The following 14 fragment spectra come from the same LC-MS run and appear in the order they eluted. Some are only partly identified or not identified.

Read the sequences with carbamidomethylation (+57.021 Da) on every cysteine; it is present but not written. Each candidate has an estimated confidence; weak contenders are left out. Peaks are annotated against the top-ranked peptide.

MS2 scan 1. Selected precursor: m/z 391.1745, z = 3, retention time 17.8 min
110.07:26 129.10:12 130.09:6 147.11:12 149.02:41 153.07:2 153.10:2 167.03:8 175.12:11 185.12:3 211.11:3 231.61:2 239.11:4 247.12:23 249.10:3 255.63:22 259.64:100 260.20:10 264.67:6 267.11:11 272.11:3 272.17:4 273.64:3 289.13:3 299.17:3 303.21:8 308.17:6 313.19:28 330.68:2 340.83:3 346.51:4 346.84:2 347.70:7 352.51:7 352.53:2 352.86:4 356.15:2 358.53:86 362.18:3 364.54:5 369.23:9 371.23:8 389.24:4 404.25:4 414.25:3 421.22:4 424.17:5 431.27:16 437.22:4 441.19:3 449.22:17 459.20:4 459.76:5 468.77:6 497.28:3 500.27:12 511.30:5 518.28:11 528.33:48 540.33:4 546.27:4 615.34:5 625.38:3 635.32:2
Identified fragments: y1-H2O (129.10); y1-NH3 (130.09); y1 (147.11); y2 (260.20); b2-NH3 (272.11); b2 (289.13); y5-H2O^2 (299.17); y5^2 (308.17); internal-PEE (356.15); y3-H2O (371.23); y3 (389.24); b4-H3PO4 (459.20); y4-H2O (500.27); y4 (518.28); y5 (615.34)
ID: KCS[Phospho]TPEEIK [60%]; alternatively KCST[Phospho]PEEIK [35%]

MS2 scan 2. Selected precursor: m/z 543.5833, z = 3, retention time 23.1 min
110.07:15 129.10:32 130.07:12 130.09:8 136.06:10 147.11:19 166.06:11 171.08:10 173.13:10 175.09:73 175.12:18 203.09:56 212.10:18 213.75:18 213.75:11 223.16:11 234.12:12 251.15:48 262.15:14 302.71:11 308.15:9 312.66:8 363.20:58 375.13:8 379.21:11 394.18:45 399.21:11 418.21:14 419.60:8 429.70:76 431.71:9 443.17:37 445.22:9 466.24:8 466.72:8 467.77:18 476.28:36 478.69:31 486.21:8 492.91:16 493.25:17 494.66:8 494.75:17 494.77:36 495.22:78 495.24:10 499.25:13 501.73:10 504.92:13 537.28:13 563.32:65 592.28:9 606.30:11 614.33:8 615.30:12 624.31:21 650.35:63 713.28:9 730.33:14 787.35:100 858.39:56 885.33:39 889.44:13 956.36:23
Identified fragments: H immonium (110.07); y1 (175.12); a2 (223.16); b2 (251.15); b6^2 (312.66); y3 (363.20); b3 (379.21); b4 (466.24); y4 (476.28); b5 (537.28); y5 (563.32); b6-H2O (606.30); b6 (624.31); y6 (650.35)
ID: LHQSASS[Phospho]STSSLSTR [45%]; alternatively LHQSASSS[Phospho]TSSLSTR [40%]; alternatively LHQSASSST[Phospho]SSLSTR [15%]

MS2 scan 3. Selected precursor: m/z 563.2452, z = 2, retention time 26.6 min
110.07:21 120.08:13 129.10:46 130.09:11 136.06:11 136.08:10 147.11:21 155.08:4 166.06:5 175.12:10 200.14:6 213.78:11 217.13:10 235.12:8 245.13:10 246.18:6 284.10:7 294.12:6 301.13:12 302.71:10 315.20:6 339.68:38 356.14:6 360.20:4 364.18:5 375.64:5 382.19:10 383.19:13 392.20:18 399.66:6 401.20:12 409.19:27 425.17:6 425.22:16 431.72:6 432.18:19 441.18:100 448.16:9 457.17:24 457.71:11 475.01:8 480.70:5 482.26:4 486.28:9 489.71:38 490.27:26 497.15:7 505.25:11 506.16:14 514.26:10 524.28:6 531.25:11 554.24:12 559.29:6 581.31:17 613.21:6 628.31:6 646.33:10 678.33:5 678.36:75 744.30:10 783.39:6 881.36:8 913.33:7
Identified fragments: H immonium (110.07); F immonium (120.08); y1-H2O (129.10); y1-NH3 (130.09); y1 (147.11); a2 (217.13); internal-PH (235.12); b2 (245.13); y2 (246.18); b3-H2O (364.18); b3 (382.19); y7-H3PO4^2 (392.20); y7-CH4SO^2 (409.19); y7-H2O^2 (432.18); y7^2 (441.18); y8-CH4SO^2 (457.71); y8-H2O^2 (480.70); y8^2 (489.71); y4 (490.27); precursor-H3PO4^2 (514.26); precursor-CH4SO^2 (531.25); precursor-H2O^2 (554.24); y5-H3PO4 (559.29); y6-H3PO4 (646.33); y6 (744.30); y7-H3PO4 (783.39); y7 (881.36)
ID: FPHSS[Phospho]PM[Oxidation]VK [85%]; alternatively FPHS[Phospho]SPM[Oxidation]VK [10%]
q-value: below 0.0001 | Order not fixed by the main ion series: S4-S5, P6-M7

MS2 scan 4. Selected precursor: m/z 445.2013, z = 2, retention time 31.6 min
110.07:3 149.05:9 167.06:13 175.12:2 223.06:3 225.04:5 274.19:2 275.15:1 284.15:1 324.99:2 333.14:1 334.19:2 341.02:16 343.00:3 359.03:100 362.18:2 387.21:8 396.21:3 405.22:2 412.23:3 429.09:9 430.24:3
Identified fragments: H immonium (110.07); y1 (175.12); y2 (274.19); y5-H3PO4^2 (284.15); y5^2 (333.14); a3 (334.19); b3 (362.18); precursor-H3PO4^2 (396.21); y4-H3PO4 (430.24)
ID: [Gln->pyro-Glu]-QLHS[Phospho]SVR [55%]; alternatively [Gln->pyro-Glu]-QLHSS[Phospho]VR [35%]

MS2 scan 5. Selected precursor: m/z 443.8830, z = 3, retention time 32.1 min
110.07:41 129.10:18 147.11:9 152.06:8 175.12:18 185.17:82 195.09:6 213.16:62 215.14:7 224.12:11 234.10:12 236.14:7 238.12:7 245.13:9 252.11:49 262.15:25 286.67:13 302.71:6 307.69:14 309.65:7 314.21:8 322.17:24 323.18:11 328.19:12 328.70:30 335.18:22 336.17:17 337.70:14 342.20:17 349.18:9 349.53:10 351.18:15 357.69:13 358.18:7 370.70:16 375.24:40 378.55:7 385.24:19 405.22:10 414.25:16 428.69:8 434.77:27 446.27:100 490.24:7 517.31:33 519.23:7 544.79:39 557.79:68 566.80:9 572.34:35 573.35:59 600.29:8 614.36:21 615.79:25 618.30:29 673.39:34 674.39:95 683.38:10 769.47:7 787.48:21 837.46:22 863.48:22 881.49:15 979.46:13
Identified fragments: H immonium (110.07); a2 (129.10); y1 (175.12); y2-NH3 (245.13); internal-GGH (252.11); y2 (262.15); y6^2 (307.69); b7-H3PO4^2 (309.65); a4 (323.18); internal-HPT (336.17); y7-H3PO4^2 (342.20); b4 (351.18); b8-H3PO4^2 (358.18); y3 (375.24); y4 (446.27); y9^2 (490.24); y5 (517.31); y12-H3PO4^2 (566.80); y6 (614.36); y12^2 (615.79); b7-H3PO4 (618.30); y7-H3PO4 (683.38); y9-H3PO4 (881.49); y9 (979.46)
ID: VGGHPTS[Phospho]PAALSR [98%]
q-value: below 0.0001 | Order not fixed by the main ion series: G2-H4, P5-S7

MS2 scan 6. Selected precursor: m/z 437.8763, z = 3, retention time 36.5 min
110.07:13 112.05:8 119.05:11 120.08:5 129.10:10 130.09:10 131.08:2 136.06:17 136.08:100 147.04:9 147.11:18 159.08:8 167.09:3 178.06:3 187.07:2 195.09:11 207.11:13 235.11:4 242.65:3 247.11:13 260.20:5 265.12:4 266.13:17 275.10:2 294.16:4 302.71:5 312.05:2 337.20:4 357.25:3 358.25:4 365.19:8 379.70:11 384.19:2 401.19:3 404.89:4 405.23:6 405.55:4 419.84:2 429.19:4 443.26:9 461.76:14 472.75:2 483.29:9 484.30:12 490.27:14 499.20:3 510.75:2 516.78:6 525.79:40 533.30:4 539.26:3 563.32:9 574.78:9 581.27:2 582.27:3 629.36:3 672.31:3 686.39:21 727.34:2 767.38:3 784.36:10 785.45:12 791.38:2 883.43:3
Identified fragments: H immonium (110.07); y1-H2O (129.10); y1-NH3 (130.09); Y immonium (136.08); y1 (147.11); internal-GH-CO (167.09); internal-GH (195.09); a2 (207.11); b2 (235.11); y2 (260.20); internal-AGH (266.13); internal-GHV (294.16); internal-AGHV (365.19); a4 (401.19); b4 (429.19); y4-H3PO4 (443.26); y9-H3PO4^2 (461.76); y10-H3PO4^2 (490.27); y9^2 (510.75); y11-H3PO4^2 (525.79); y10^2 (539.26); y11^2 (574.78); y6-H3PO4 (629.36); b7 (672.31); y7-H3PO4 (686.39); y6 (727.34); y7 (784.36); y8-H3PO4 (785.45); y8 (883.43)
ID: YAGHVGSVNS[Phospho]IK [95%]
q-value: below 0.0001 | Order not fixed by the main ion series: V8-S10

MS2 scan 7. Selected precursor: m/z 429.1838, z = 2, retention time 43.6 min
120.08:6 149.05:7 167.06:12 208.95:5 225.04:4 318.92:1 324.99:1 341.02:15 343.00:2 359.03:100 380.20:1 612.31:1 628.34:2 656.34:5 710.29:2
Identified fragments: precursor-H3PO4^2 (380.20); y6-H3PO4 (628.34)
ID: MS[Phospho]AAELR [60%]

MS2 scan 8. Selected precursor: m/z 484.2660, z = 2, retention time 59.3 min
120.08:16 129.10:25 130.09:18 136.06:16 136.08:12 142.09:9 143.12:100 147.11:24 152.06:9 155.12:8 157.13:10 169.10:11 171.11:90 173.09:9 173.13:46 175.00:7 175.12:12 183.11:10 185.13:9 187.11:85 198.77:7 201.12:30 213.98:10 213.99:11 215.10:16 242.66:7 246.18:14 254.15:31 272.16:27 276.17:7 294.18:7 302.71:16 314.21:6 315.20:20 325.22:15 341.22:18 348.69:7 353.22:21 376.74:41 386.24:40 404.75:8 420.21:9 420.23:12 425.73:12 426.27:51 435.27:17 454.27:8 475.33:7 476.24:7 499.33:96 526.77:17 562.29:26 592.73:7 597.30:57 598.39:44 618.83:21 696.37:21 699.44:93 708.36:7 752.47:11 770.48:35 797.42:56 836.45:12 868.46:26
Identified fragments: y1-H2O (129.10); y1-NH3 (130.09); a2 (143.12); y1 (147.11); internal-LA-CO (157.13); b2 (171.11); internal-AT (173.09); internal-TV-CO (173.13); internal-TV-H2O (183.11); internal-LA (185.13); internal-TV (201.12); y2 (246.18); b3-H2O (254.15); b3 (272.16); internal-TVL (314.21); y3-H3PO4 (315.20); y6^2 (348.69); b4-H2O (353.22); y4-H3PO4 (386.24); y8-H2O^2 (425.73); y5-H3PO4 (499.33); y5 (597.30); y6-H3PO4 (598.39); y6 (696.37); y7-H3PO4 (699.44); y8-H3PO4 (770.48); y7 (797.42); y8 (868.46)
ID: VATVLAS[Phospho]VK [99%]
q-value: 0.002 | Order not fixed by the main ion series: L5-S7

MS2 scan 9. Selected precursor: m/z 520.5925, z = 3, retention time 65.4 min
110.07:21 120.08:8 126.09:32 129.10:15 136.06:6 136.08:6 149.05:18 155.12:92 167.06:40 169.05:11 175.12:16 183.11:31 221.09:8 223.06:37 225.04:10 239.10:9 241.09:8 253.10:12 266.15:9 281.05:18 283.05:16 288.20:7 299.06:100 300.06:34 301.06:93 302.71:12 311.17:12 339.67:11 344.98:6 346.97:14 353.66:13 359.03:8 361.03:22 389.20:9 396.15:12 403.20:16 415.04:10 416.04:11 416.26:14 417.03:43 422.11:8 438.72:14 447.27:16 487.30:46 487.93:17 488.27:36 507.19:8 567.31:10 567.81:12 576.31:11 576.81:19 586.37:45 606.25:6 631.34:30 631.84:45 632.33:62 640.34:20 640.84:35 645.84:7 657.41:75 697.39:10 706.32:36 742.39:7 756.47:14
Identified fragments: H immonium (110.07); y1 (175.12); b2-H3PO4 (183.11); a2 (253.10); y2 (288.20); b3-H3PO4 (311.17); b6-H3PO4^2 (353.66); internal-EEH (396.15); b7-H3PO4^2 (403.20); y3 (416.26); b8-H3PO4^2 (438.72); y8^2 (447.27); y4 (487.30); precursor-H3PO4^3 (487.93); y10-H2O^2 (567.31); y10-H2O^2 iso1 (567.81); y10^2 (576.31); y5 (586.37); y11-H2O^2 (631.34); y11-H2O^2 iso1 (631.84); y11^2 (640.34); y6 (657.41); b6-H3PO4 (706.32); y7 (756.47)
ID: S[Phospho]LQEEHVAVAQLR [99%]
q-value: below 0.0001 | Order not fixed by the main ion series: S1-L2

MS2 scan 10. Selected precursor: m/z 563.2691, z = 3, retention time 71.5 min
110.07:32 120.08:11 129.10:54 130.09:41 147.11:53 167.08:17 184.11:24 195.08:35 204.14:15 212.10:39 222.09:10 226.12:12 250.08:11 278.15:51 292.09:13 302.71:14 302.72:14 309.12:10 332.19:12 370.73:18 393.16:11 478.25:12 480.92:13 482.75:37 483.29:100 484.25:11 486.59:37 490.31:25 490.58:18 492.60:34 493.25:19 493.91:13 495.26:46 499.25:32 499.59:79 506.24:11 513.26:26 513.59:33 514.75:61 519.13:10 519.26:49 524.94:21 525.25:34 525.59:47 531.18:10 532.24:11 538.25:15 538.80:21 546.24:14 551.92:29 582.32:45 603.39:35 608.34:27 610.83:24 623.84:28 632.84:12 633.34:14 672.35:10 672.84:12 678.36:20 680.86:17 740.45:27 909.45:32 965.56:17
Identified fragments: H immonium (110.07); y1-H2O (129.10); y1-NH3 (130.09); y1 (147.11); a2 (184.11); b2-NH3 (195.08); b2 (212.10); y2 (278.15); b3-NH3 (309.12); y6^2 (370.73); y8^2 (483.29); y4 (490.31); y13^3 (525.25); y13^3 iso1 (525.59); y9-H2O^2 (538.80); y10-H3PO4^2 (582.32); y5 (603.39); y11-H3PO4^2 (632.84); y11-H3PO4^2 iso1 (633.34); y6 (740.45); y8 (965.56)
ID: NPNTS[Phospho]EPQHLLVMK [95%]
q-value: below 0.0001 | Order not fixed by the main ion series: N3-E6, P7-Q8, L11-V12

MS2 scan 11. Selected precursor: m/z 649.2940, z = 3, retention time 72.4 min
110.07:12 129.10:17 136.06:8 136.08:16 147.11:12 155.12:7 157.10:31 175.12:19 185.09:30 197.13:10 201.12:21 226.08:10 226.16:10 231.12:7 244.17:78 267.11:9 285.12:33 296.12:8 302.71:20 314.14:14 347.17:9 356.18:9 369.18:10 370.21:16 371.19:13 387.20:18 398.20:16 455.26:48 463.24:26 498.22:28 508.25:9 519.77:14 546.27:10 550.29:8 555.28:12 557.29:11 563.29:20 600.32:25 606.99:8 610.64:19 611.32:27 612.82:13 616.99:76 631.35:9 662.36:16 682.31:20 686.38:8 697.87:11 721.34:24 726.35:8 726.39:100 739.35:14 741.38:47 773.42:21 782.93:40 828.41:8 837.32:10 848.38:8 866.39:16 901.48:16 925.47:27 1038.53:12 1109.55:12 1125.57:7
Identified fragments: y1-H2O (129.10); y1 (147.11); y2-H2O (226.16); y2 (244.17); internal-PTD-H2O (296.12); internal-PTD (314.14); internal-PSPS (369.18); y7^2 (371.19); y9^2 (463.24); internal-PSPTD (498.22); y11-H2O^2 (546.27); y11^2 (555.28); y5 (557.29); b8-H3PO4 (739.35); y7 (741.38); y8 (828.41); b8 (837.32); y9 (925.47); y11 (1109.55)
ID: MGPSSS[Phospho]PIPSPSPSPTDPK [60%]; alternatively MGPSS[Phospho]SPIPSPSPSPTDPK [15%]; alternatively MGPS[Phospho]SSPIPSPSPSPTDPK [10%]

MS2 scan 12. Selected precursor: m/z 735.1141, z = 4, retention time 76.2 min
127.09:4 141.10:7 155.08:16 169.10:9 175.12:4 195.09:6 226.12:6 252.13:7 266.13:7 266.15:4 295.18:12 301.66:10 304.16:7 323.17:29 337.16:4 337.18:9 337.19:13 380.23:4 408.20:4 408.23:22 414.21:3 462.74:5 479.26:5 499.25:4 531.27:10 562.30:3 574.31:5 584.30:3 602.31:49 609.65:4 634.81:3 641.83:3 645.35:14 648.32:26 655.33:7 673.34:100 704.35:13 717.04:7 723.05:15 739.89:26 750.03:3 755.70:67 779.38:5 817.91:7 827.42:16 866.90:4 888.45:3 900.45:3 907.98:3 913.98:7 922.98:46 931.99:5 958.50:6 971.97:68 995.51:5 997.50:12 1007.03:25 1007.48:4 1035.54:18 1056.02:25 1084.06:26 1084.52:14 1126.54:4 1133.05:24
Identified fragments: internal-PG-CO (127.09); internal-AP-CO (141.10); internal-PG (155.08); internal-AP (169.10); y1 (175.12); b2 (195.09); internal-PQ (226.12); internal-PGP (252.13); b3 (266.13); internal-APP (266.15); b7^2 (301.66); y2 (304.16); internal-PPQ (323.17); b8^2 (337.18); internal-APPA (337.19); internal-PPAAA (408.23); b10^2 (414.21); b11^2 (462.74); y8^2 (499.25); b6 (531.27); a7 (574.31); b7-H2O (584.30); b7 (602.31); y10^2 (641.83); a8 (645.35); y16^3 (648.32); b8-H2O (655.33); b8 (673.34); y18^3 (704.35); y12^2 (739.89); y20^3 (755.70); y21^3 (779.38); y14-H3PO4^2 (817.91); b10 (827.42); y14^2 (866.90); y7 (900.45); y16-H3PO4^2 (922.98); y17-H3PO4^2 (958.50); y16^2 (971.97); b12 (995.51); y8 (997.50); y18-H3PO4^2 (1007.03); y17^2 (1007.48); y19-H3PO4^2 (1035.54); y18^2 (1056.02); y20-H3PO4^2 (1084.06); y19^2 (1084.52); y9 (1126.54); y20^2 (1133.05)
ID: GHAPPAAAPGPAPLSS[Phospho]PVREPPQLEEER [80%]; alternatively GHAPPAAAPGPAPLS[Phospho]SPVREPPQLEEER [20%]

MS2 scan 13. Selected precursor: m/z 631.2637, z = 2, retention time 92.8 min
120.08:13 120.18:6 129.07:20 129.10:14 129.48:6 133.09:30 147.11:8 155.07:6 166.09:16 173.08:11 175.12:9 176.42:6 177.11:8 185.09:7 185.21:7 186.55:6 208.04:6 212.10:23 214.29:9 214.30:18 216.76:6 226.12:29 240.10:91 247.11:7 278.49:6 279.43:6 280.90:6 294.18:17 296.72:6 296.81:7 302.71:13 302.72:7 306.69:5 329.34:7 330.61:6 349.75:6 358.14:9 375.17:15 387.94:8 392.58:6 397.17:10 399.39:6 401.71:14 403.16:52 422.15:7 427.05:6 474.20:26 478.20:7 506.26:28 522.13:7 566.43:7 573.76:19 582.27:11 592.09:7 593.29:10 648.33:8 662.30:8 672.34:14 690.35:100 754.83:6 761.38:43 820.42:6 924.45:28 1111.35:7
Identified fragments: F immonium (120.08); y1-H2O (129.10); y1 (147.11); internal-PS (185.09); b2-H3PO4 (240.10); y2 (294.18); internal-PSPD (397.17); b3-H3PO4 (403.16); b4-H3PO4 (474.20); y4 (506.26); precursor-H3PO4^2 (582.27); y5 (593.29); y6-H2O (672.34); y6 (690.35); y7 (761.38); y8 (924.45)
ID: [Acetyl]-S[Phospho]QYAPSPDFK [99%]
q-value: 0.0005 | Order not fixed by the main ion series: S1-Q2, P7-D8

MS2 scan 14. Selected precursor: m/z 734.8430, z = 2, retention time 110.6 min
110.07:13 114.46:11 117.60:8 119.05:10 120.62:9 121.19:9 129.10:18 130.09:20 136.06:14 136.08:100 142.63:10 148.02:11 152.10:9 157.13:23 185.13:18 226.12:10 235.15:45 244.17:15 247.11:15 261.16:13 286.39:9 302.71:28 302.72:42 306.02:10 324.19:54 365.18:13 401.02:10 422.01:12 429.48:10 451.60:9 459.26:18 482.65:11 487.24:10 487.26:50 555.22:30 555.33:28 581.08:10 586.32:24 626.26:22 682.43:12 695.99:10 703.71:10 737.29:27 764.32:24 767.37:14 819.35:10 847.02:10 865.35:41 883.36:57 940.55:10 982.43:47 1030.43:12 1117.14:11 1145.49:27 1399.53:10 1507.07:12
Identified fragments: y1-H2O (129.10); y1-NH3 (130.09); Y immonium (136.08); y2 (244.17); b3 (324.19); a4 (459.26); b4 (487.26); y5 (555.22); b5 (586.32); y6 (626.26); y7-NH3 (737.29); y8-H2O (865.35); y8 (883.36); y9 (982.43); y10 (1145.49)
ID: [Gln->pyro-Glu]-QLVYVEQAGSS[Phospho]PK [75%]; alternatively [Gln->pyro-Glu]-QLVYVEQAGS[Phospho]SPK [20%]

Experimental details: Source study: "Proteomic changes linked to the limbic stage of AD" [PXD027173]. Derived from Homo sapiens. Conditions of this sample: material: brain tissue, perirhinal cortex; clinical group: Alzheimer's disease (Braak stage III-IV); extract: Fe(III)-IMAC phosphopeptide enrichment. Digestion of the proteins employed trypsin. Instrument: Q Exactive HF, HCD.